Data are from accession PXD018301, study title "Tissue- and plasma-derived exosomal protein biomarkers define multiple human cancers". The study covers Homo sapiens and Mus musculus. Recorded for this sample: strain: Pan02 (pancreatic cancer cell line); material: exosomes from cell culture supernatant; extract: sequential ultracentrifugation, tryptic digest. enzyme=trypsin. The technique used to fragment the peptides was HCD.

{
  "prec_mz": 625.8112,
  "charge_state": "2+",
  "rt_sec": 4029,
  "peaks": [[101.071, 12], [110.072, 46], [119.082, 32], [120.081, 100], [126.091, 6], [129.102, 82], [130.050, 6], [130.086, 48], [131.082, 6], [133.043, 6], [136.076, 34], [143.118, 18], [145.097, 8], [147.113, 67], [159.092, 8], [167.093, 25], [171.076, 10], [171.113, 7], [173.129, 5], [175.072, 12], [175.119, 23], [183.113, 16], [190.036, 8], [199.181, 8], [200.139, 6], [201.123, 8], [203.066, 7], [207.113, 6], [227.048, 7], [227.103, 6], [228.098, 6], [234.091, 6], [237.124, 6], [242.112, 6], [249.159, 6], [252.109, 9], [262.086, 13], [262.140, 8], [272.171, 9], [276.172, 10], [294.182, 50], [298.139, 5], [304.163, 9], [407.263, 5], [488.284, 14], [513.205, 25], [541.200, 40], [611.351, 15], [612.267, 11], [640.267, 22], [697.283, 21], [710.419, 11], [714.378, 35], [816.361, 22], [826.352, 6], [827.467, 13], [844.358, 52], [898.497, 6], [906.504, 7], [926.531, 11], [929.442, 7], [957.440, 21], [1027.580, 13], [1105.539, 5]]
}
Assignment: DSSGH[+57.0215]VGFIFK, low; or [+57.0215]-DSSGHVGFIFK, very low
The doubt is over which residue is modified.
Precursor neutral mass: 1249.608 Da
Interpreted peaks for the first candidate: imm. H 110.072, imm. F 120.081, y1-H2O 129.102, y1-NH3 130.086, y1 147.113, a2 175.072, b2 203.066, internal GH[+57.0215] 252.109, y2-H2O 276.172, y2 294.182, internal VGF 304.163, y3 407.263, a5 513.205, b5 541.200, y5 611.351, b6 640.267, b7 697.283, y6 710.419, a8 816.361, b8-H2O 826.352, b8 844.358, a9 929.442, b9 957.440